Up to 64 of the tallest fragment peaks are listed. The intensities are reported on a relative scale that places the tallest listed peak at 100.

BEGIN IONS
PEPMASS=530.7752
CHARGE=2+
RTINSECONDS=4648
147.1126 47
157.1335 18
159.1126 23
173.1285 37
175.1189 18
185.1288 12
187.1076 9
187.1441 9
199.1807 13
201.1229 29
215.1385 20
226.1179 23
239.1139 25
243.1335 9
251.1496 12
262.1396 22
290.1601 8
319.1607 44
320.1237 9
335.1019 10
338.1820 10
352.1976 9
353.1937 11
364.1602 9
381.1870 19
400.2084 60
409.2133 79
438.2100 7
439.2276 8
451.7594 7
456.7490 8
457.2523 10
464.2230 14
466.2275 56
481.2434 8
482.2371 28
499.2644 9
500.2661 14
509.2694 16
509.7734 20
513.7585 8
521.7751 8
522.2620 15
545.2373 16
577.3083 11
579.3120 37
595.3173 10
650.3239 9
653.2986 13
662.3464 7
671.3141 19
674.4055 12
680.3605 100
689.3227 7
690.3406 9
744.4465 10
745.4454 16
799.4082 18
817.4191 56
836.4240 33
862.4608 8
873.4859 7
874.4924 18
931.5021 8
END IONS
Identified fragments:
147.1126 y1 +K
262.1396 y2 +D
319.1607 y3 +G
466.2275 y4 +F
579.3120 y5 +L
290.1601 y5++
680.3605 y6 +T
817.4191 y7 +H
409.2133 y7++
381.1870 b3 +[+43.0058]-SIH
482.2371 b4 +T
595.3173 b5 +L
799.4082 b7 +FG
400.2084 b7++
662.3464 y6-H2O
456.7490 y8-H2O++
226.1179 b2-H2O
464.2230 b4-H2O
577.3083 b5-H2O
353.1937 a3
522.2620 parent-NH3++
187.1441 int. TL-CO
215.1385 int. TL
239.1139 int. HT
251.1496 int. IH
320.1237 int. FGD
352.1976 int. IHT
499.2644 int. HTLF
Best match: [+43.0058]-SIHTLFGDK [0.80]; [+43.0058]-SLHTLFGDK [0.10]
Precursor neutral mass: 1059.536 Da

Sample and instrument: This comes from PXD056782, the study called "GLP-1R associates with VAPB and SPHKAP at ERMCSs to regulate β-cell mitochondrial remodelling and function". In terms of species, the sample is from Rattus norvegicus. The study asks how the activated GLP-1 receptor in pancreatic beta cells links to mitochondrial remodelling. Anti-FLAG co-immunoprecipitates from rat INS-1 832/3 cells stably expressing SNAP/FLAG-tagged human GLP-1R were analysed by label-free LC-MS/MS to define receptor interactors under vehicle versus brief agonist stimulation. Conditions of this sample: material: beta cell line (insulinoma cells); extract: anti-FLAG co-immunoprecipitate, on-bead tryptic digest. The peptides result from digestion with trypsin. Instrument = Q Exactive; fragmentation = HCD.